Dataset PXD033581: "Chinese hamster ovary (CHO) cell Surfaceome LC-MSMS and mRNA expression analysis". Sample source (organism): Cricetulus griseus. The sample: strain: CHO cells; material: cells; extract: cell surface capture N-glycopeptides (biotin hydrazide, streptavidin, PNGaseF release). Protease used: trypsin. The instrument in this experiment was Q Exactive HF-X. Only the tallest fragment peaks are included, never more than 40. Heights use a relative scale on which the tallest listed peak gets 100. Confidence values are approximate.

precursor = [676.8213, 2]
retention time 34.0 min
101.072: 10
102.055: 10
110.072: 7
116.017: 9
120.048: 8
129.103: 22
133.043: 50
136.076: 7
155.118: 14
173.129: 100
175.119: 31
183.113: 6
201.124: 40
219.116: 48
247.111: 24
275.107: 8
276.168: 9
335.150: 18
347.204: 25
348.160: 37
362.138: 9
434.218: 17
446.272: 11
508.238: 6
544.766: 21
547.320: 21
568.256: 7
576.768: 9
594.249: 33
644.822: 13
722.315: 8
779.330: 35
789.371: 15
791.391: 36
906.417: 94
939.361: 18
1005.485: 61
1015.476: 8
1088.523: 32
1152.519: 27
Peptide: TVM(ox)VDN(deam)ETVATR
Confidence: 0.95
Other possibilities: nothing close
Formula: C54H93N15O23S
Error: -0.7 ppm
Bond coverage: 9 of 11
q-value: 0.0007
Protein: Solute carrier family 12 member 4 isoform X2 (Slc12a4, A0A8C2M5L5)
Position in protein: 326-337
Neutral mass: 1351.628 Da
Peak assignments:
175.119,y1+
276.168,y2+
347.204,y3+
446.272,y4+
547.320,y5+
791.391,y7+
906.417,y8+
1005.485,y9+
1152.519,y10+
576.768,y10++
201.124,b2+
348.160,b3+
1088.523,y10-CH4SO+
544.766,y10-CH4SO++
568.256,y10-NH3++
183.113,b2-H2O+
173.129,a2+
644.822,precursor-CH4SO++
219.116,internal-VM(ox)-CO
247.111,internal-VM(ox)
362.138,internal-M(ox)VD
102.055,imm. E